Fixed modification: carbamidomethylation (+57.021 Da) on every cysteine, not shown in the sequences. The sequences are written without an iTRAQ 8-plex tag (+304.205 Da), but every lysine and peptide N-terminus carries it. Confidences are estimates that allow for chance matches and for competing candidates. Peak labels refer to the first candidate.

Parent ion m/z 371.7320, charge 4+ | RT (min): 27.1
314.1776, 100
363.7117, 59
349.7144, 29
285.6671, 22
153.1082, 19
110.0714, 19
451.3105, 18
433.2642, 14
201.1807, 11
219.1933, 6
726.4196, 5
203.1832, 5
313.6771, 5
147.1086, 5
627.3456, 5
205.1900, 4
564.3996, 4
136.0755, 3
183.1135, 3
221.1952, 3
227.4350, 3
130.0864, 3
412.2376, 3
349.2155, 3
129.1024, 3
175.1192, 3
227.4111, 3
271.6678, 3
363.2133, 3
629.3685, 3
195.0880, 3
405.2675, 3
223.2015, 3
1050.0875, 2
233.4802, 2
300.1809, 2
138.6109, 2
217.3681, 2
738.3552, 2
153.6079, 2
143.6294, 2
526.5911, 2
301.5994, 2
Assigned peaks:
110.0714,Imm-H
195.0880,internal HG
285.6671,b2²⁺
314.1776,b3²⁺
363.7117,b4²⁺
412.2376,b5²⁺
433.2642,b1
451.3105,y1
564.3996,y2
627.3456,b3
726.4196,b4
Sequence: QHGVPPLK
How sure: 0.99
Other candidates: nothing close
Elemental formula: C54[13C]14H114N18[15N]2O16; Calculated mass: 1482.9132 Da; Precursor mass error: -9.6 ppm; Backbone bonds with an ion: 7 of 7; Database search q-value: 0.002

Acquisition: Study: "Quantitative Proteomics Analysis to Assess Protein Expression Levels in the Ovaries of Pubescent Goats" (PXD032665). Sample organism: Capra hircus. Sample conditions: strain: Anhui white goat; material: ovary; itraq mix: prepubertal and pubertal ovaries. Proteolysis was carried out with trypsin. MS used: Q Exactive HF.